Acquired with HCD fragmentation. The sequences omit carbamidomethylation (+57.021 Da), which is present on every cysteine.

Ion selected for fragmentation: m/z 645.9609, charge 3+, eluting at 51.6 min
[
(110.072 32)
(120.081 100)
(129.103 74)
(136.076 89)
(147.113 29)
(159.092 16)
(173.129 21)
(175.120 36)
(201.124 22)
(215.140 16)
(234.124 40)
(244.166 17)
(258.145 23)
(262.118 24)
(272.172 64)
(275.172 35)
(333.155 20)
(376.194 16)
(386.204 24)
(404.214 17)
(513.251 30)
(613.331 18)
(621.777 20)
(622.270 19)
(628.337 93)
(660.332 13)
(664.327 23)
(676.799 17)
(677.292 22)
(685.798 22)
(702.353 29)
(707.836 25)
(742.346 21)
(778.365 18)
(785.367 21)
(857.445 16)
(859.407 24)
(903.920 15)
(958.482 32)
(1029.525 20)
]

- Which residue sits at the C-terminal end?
  That is arginine (R).

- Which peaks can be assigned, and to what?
  y1 +R (175.12), y3 +SN (376.19), y4 +H (513.25), y5 +F (660.33), y10(2+) (621.78), y11(2+) +Q (685.80), y12(2+) +L (742.35), y14(2+) +YA (859.41), y11-H2O(2+) (676.80), b6-NH3 (677.29), Imm-H (110.07), Imm-F (120.08), Imm-Y (136.08)

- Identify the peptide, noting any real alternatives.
  MSYALQAEMNHFHSNR
Reliability: firm, 99%

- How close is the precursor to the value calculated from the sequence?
  Compared with the calculated m/z (645.9578), the error amounts to +4.8 ppm.

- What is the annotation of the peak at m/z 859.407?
  Identity of m/z 859.407: y14(2+) - the last 14 residues (YALQAEMNHFHSNR), charge 2+.

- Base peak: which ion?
  That peak, m/z 120.081, is Imm-F: the immonium ion of phenylalanine.

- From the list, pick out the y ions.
  y1, y3, y4, y5, y10, y11, y12 and y14.